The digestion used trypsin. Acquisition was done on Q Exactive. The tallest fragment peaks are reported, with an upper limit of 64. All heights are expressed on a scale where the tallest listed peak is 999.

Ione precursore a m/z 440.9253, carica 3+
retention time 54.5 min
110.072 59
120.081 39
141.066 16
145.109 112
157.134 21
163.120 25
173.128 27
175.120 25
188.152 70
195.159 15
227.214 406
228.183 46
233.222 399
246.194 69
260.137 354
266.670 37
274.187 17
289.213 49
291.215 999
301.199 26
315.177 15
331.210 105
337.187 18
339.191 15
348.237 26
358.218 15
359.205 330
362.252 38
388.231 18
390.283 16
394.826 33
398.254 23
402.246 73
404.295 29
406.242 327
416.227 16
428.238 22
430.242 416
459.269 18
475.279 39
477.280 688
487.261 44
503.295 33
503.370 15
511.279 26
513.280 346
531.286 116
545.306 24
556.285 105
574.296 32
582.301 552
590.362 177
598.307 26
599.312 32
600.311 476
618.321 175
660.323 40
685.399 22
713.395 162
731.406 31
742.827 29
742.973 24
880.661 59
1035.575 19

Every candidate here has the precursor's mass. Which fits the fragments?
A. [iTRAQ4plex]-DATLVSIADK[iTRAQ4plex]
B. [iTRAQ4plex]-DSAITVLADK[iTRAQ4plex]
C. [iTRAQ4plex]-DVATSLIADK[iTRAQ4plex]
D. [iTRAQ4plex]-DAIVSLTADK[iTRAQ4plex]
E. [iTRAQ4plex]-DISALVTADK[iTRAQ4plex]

[iTRAQ4plex]-DVATSLIADK[iTRAQ4plex], option C. How many b and y ions does each candidate match? 7 for A, 7 for B, 10 for C, 4 for D and 5 for E.

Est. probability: 99%
Ion assignments: {"145.109": "whole tag", "260.137": "b1", "274.187": "y1-NH3", "291.215": "y1", "331.210": "a2", "359.205": "b2", "388.231": "y2-H2O", "402.246": "a3", "406.242": "y2", "430.242": "b3", "459.269": "y3-H2O", "477.280": "y3", "503.295": "a4", "513.280": "b4-H2O", "531.286": "b4", "590.362": "y4", "600.311": "b5-H2O", "618.321": "b5", "713.395": "b6-H2O", "731.406": "b6"}